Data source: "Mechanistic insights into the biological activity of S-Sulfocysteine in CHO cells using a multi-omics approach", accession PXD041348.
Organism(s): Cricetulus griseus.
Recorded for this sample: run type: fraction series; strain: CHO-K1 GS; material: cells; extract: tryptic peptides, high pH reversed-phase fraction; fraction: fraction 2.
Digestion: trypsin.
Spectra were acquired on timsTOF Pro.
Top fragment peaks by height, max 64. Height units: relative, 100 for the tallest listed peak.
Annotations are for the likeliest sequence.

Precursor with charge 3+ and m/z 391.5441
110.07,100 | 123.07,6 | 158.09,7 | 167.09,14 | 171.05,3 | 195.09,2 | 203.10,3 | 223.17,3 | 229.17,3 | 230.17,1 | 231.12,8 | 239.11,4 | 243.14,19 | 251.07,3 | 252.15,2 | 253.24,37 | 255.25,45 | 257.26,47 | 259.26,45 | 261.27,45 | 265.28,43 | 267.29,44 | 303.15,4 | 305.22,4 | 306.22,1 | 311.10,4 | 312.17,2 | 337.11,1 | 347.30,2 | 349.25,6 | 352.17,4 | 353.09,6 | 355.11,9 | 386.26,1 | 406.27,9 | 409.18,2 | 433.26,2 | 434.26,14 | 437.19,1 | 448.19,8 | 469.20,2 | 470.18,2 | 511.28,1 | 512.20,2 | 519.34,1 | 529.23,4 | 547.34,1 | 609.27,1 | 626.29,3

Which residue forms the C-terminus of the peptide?
That is arginine (R).

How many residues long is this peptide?
Its length is 7 residues.

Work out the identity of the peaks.
529.23 [y4]; 626.29 [y5 +P]; 434.26 [b1 +(+304.21)-E]; 547.34 [b2 +L]; 158.09 [y1-NH3]; 352.17 [y3-NH3]; 512.20 [y4-NH3]; 609.27 [y5-NH3]; 406.27 [a1]; 519.34 [a2]; 110.07 [imm H]; 305.22 [cleaved tag]

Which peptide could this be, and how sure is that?
1) (+304.21)-ELPC(+57.02)GHR, probability 85%

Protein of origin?
NF-X1-type zinc finger protein NFXL1 isoform X1 (Nfxl1, A0A9J7F3X6), residues 775 to 781 (not unique: other genes encoding it, 1).